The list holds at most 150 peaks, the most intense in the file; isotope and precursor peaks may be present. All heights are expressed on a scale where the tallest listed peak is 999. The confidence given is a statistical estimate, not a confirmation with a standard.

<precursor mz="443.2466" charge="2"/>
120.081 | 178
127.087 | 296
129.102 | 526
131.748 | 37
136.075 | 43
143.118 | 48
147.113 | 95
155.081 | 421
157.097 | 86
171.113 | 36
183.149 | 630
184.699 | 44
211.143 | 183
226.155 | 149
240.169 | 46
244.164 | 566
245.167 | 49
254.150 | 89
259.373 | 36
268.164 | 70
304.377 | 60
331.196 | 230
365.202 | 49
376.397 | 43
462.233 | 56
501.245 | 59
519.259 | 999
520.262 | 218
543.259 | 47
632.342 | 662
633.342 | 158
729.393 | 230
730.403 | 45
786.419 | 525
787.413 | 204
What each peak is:
y1 147.113
y2 244.164
y3 331.196
y4 462.233
y5 519.259
y6 632.342
y7 729.393
y7++ 365.202
y8 786.419
b2 157.097
b3 254.150
y5-H2O 501.245
a2 129.102
a3 226.155
int(GP-CO) 127.087
int(LG-CO) 143.118
int(GP) 155.081
int(LG) 171.113
int(PL-CO) 183.149
int(PL) 211.143
int(GPL) 268.164
y2 isotope 245.167
y5 isotope 520.262
y6 isotope 633.342
Interpretation: VGPLGMSPK (favoured, 70%) or VGPLGM(+15.99)APK (outside chance, 25%)
The evidence is split between these peptides.

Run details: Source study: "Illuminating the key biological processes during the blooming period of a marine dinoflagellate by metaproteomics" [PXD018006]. Sample species: Prorocentrum donghaiense. Sample details: material: cells (field phytoplankton); setting: coastal sea, dinoflagellate bloom area; extract: tryptic peptides, high-pH reversed-phase fraction. Cleavage enzyme: trypsin. Recorded with HCD fragmentation (instrument: Q Exactive HF).